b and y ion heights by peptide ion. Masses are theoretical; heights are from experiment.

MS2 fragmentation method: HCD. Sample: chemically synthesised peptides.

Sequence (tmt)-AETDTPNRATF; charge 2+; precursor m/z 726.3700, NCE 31
<pre>
1151.533,120 (y10);
1022.490,130 (y9);
958.468,50 (b7);
921.442,50 (y8);
806.416,979 (y7);
747.372,300 (b5);
705.368,130 (y6);
646.325,999 (b4);
643.831,120 (b10(2+));
593.307,50 (b9(2+));
557.788,160 (b8(2+));
531.298,40 (b3);
494.272,20 (y4);
430.250,120 (b2);
301.207,70 (b1);
267.134,40 (y2);
166.086,20 (y1)
</pre>

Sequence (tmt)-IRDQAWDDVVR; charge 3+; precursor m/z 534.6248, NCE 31
<pre>
1229.611,15 (b8);
988.485,46 (y8);
860.426,46 (y7);
789.389,123 (y6);
714.378,184 (b10(2+));
664.843,353 (b9(2+));
615.309,999 (b8(2+));
614.382,61 (b3);
603.310,169 (y5);
557.796,338 (b7(2+));
500.282,46 (b6(2+));
488.283,200 (y4);
407.243,31 (b5(2+));
395.198,15 (y6(2+));
373.256,307 (y3);
371.724,46 (b4(2+));
343.254,15 (b1);
307.695,200 (b3(2+));
274.187,15 (y2);
250.181,15 (b2(2+));
175.119,246 (y1)
</pre>

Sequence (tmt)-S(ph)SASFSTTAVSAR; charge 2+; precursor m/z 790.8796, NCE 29
<pre>
1406.640,60 (b12);
1248.571,100 (b10);
1184.591,679 (y12);
1149.503,40 (b9);
1097.559,230 (y11);
1026.521,450 (y10);
977.418,30 (b7);
939.489,320 (y9);
792.421,450 (y8);
789.338,110 (b5);
705.389,230 (y7);
642.270,60 (b4);
604.341,180 (y6);
555.238,340 (b3);
503.294,190 (y5);
484.201,130 (b2);
432.257,210 (y4);
397.169,999 (b1);
333.188,460 (y3);
246.156,190 (y2);
175.119,959 (y1)
</pre>

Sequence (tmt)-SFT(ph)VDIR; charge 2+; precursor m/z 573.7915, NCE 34
<pre>
859.380,60 (b5);
502.298,30 (y4);
464.271,20 (b2);
403.230,20 (y3);
317.202,30 (b1);
288.203,999 (y2);
175.119,100 (y1)
</pre>

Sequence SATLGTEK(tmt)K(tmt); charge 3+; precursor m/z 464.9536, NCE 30
<pre>
617.892,180 (y7(2+));
567.368,270 (y6(2+));
510.826,999 (y5(2+));
482.316,130 (y4(2+));
431.792,60 (y3(2+));
376.276,150 (y1);
367.270,50 (y2(2+));
260.124,80 (b3);
159.076,80 (b2)
</pre>